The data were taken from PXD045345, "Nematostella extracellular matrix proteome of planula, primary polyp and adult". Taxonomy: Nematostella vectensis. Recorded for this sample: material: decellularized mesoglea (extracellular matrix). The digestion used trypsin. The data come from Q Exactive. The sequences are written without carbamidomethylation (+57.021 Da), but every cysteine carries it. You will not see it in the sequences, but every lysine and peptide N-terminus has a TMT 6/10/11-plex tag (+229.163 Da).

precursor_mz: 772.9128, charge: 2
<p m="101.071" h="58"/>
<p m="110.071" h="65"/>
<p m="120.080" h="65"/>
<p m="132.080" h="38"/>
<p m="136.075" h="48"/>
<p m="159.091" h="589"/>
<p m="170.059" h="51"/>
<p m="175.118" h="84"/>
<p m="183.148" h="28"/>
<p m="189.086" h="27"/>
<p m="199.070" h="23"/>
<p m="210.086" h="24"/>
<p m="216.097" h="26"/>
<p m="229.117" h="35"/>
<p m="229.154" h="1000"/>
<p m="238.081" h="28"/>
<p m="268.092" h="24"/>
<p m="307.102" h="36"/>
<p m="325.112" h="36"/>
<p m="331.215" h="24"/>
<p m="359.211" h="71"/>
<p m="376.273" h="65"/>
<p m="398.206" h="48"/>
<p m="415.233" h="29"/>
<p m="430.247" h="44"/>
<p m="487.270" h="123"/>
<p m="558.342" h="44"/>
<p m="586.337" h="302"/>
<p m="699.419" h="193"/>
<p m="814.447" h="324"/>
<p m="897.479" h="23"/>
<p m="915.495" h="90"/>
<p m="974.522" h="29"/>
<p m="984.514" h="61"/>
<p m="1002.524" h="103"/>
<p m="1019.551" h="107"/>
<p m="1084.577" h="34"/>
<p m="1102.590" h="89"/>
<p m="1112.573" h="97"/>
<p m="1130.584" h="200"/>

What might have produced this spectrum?
EAGVLDTSQWPL
Confidence: secure, 99%

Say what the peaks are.
101.071 (Q immonium) | 159.091 (W immonium) | 189.086 (int TS) | 216.097 (int SQ) | 229.117 (int LD) | 229.154 (y(2)+) | 331.215 (a(1)+) | 359.211 (b(1)+) | 415.233 (y(3)+) | 430.247 (b(2)+) | 487.270 (b(3)+) | 558.342 (a(4)+) | 586.337 (b(4)+) | 699.419 (b(5)+) | 814.447 (b(6)+) | 897.479 (b(7)-H2O+) | 915.495 (b(7)+) | 984.514 (b(8)-H2O+) | 1002.524 (b(8)+) | 1102.590 (a(9)+) | 1112.573 (b(9)-H2O+) | 1130.584 (b(9)+)

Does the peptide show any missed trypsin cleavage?
Zero.

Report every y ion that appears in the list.
y2 and y3.